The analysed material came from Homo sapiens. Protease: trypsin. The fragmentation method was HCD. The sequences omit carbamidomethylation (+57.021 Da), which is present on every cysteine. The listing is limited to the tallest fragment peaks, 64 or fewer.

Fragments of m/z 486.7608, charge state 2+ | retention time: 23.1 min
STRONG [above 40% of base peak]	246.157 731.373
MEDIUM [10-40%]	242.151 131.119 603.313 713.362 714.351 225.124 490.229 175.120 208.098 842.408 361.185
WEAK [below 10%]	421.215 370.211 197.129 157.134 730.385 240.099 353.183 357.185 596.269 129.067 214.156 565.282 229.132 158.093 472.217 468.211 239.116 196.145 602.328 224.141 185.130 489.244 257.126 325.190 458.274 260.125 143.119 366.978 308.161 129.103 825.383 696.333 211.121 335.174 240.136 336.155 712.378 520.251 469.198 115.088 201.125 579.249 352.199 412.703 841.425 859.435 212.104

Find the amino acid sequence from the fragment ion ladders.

The precursor sits at m/z 486.7608 with charge 2+, so the neutral mass is 971.507 Da.

y series, reading in from the C-terminus, initial value water plus a proton (19.018):
y1 175.120: +156.102 = R
y2 246.157: +71.037 = A
y3 361.185: +115.028 = D
y4 490.229: +129.044 = possibly E
y5 603.313: +113.084 = L/I
y6 731.373: +128.060 = Q
y7 859.435: +128.062 = Q
What remains between the final y ion and the whole peptide (MH+)? 113.08 = L/I

From the N-terminus, the b series, with one proton (1.007) as its origin:
b2 242.151: +241.144 = a gap, perhaps L/I + Q
b3 370.211: +128.060 = Q

So far the sequence reads LQQL<gap 129.044>DAR, with masses in place of the unread parts. Any L could be I.

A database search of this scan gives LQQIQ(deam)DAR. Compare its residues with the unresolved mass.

Q(deam) weighs 129.043, for the gap of 129.044.
Peptide mass: 971.504 Da (calculated).

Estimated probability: 0.99
Fragment matches: [(158.093, "y1-NH3"), (175.120, "y1"), (214.156, "a2"), (224.141, "b2-H2O"), (225.124, "b2-NH3"), (229.132, "y2-NH3"), (242.151, "b2"), (246.157, "y2"), (257.126, "int. QQ"), (352.199, "b3-H2O"), (353.183, "b3-NH3"), (357.185, "y6-H2O 2+"), (361.185, "y3"), (370.211, "b3"), (421.215, "y7-H2O 2+"), (472.217, "y4-H2O"), (490.229, "y4"), (603.313, "y5"), (713.362, "y6-H2O"), (714.351, "y6-NH3"), (731.373, "y6"), (841.425, "y7-H2O"), (842.408, "y7-NH3"), (859.435, "y7")]